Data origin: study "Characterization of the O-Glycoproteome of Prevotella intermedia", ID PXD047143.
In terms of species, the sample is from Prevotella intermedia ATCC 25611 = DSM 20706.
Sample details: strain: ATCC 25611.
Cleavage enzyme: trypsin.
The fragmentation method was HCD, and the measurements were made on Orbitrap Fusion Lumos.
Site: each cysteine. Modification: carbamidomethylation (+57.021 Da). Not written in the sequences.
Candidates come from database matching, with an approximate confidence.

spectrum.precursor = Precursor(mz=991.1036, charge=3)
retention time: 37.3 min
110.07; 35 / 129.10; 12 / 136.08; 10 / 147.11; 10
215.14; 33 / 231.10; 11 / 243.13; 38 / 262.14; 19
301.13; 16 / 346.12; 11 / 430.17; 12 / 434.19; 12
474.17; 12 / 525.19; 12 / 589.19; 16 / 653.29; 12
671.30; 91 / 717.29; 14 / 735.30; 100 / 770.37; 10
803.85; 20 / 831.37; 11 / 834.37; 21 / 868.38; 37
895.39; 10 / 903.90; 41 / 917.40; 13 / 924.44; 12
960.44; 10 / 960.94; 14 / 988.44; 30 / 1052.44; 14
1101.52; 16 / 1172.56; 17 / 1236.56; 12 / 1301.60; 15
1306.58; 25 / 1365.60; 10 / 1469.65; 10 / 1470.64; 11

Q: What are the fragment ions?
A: 147.11 [y1+ +K], 262.14 [y2+ +D], 434.19 [y4+ +GD], 735.30 [y7+ +PGM[+15.9949]], 834.37 [y8+ +V], 1052.44 [y10+ +AM[+15.9949]], 1236.56 [y12+ +AI], 1365.60 [y13+ +E], 243.13 [b2+ +IE], 831.37 [b7+], 1306.58 [b11+], 1469.65 [b12+ +Y], 803.85 [b13++ +H], 868.38 [b14++ +E], 903.90 [b15++ +A], 960.44 [b16++ +I], 129.10 [y1-H2O+], 671.30 [y7-CH4SO+], 717.29 [y7-H2O+], 770.37 [y8-CH4SO+], 917.40 [y9-CH4SO+], 988.44 [y10-CH4SO+], 1101.52 [y11-CH4SO+], 1172.56 [y12-CH4SO+], 1301.60 [y13-CH4SO+], 215.14 [a2+], 231.10 [internal ET], 301.13 [internal YH], 346.12 [internal TED], 430.17 [internal YHE], 474.17 [internal PGM[+15.9949]GD], 589.19 [internal PGM[+15.9949]GDD], 110.07 [immonium H], 136.08 [immonium Y], 960.94 [b16++ M+1], 1470.64 [b12+ M+1]

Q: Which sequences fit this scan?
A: IETEDKDFNVDYHEAIAM[+15.9949]VPGM[+15.9949]GDDK
How sure: confident, 99%

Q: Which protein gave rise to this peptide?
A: Protein GrpE (grpE, A0A1P8JL45), residues 147 to 172.

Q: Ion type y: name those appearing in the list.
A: y1, y2, y4, y7, y8, y10, y12 and y13.

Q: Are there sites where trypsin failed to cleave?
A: Missed cleavages: 1; C-terminal to K6.